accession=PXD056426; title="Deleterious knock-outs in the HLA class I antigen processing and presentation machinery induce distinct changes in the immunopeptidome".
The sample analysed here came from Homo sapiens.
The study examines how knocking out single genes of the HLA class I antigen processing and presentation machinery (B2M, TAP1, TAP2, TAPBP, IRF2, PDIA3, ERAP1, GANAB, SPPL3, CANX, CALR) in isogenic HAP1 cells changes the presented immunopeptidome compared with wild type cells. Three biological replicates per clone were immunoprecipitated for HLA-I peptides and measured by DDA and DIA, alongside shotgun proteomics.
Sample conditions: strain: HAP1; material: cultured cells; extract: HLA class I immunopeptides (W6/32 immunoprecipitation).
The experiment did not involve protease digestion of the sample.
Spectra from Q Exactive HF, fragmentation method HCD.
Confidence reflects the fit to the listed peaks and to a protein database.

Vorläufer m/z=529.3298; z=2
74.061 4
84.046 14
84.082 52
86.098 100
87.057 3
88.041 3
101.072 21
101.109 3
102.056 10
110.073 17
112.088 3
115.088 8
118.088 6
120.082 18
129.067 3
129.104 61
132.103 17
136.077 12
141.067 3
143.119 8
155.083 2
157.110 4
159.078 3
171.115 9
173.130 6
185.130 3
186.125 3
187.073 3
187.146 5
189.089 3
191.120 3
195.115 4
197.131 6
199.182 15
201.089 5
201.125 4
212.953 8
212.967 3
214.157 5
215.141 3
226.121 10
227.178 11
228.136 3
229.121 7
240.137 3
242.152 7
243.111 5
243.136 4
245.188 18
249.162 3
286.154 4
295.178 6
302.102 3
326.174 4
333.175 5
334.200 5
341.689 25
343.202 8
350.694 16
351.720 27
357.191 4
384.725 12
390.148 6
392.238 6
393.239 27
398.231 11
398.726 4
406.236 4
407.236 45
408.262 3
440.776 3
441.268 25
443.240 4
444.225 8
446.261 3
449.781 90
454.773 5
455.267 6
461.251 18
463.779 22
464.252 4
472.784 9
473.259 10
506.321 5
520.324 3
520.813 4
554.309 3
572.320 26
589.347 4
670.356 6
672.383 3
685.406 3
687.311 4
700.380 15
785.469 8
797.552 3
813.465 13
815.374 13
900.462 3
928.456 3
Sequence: REASKQLLL
Match confidence: 0.99
Competing matches: nothing close
PTMs: none
Monoisotopic mass: 1056.6291 Da
Mass error: +15.0 ppm
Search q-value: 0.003
Protein: Ubiquitin carboxyl-terminal hydrolase 19 (USP19, O94966)
Protein positions: 1088-1096
Neutral mass: 1056.645 Da
Stretches of unproven order: R1-E2
Marked peaks: 86.098 = immonium L/I | 84.082 = immonium K-17 | 407.236 = b7^2+ | 572.320 = b5 | 341.689 = b6-18^2+ | 463.779 = b8^2+ | 101.072 = immonium Q | 245.188 = y2 | 132.103 = y1 | 350.694 = b6^2+ | 700.380 = b6 | 84.046 = immonium E-18 | 813.465 = b7 | 227.178 = y2-18 | 398.231 = b7-18^2+ | 102.056 = immonium E | 785.469 = a7 | 444.225 = b4 | 455.267 = b8-17^2+ | 454.773 = b8-18^2+ | 398.726 = b7-17^2+ | 286.154 = b2 | 520.813 = precursor-17^2+ | 357.191 = b3 | 520.324 = precursor-18^2+ | 112.088 = immonium R-17 | 672.383 = a6 | 101.109 = immonium K | 554.309 = b5-18